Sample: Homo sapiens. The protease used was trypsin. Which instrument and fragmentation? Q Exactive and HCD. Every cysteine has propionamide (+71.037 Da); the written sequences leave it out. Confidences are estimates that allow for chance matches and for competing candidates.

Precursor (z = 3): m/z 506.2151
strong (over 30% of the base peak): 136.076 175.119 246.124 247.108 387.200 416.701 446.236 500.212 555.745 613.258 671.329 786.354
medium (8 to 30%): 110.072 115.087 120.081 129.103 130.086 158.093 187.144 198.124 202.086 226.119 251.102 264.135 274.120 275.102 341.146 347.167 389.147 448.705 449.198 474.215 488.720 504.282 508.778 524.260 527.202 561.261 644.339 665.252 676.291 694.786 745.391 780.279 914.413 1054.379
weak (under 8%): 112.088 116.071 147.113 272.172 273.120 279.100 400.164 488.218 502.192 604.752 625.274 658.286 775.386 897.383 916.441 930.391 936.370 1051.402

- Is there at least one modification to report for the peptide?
  No, none.

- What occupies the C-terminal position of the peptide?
  That is arginine (R).

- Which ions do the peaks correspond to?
  imm(R-NH3) at 112.088, imm(Y) at 136.076, y1-NH3 at 158.093, y1 at 175.119, internal YD-CO at 251.102, a2 at 264.135, y2-NH3 at 273.120, b2-H2O at 274.120, b2-NH3 at 275.102, internal YD at 279.100, y3 at 347.167, b3-H2O at 389.147, y7^2+ at 416.701, y4 at 446.236, y8^2+ at 474.215, p-H2O^3+ at 500.212, internal DRDD at 502.192, b8-H2O^2+ at 527.202, y9^2+ at 555.745, y5 at 561.261, y10^2+ at 613.258, y6-H2O at 658.286, y6 at 676.291, y11^2+ at 694.786, y8-NH3 at 930.391, b8-NH3 at 1054.379

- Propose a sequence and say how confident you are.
  QYDYDRDDVGDR, firm, 99%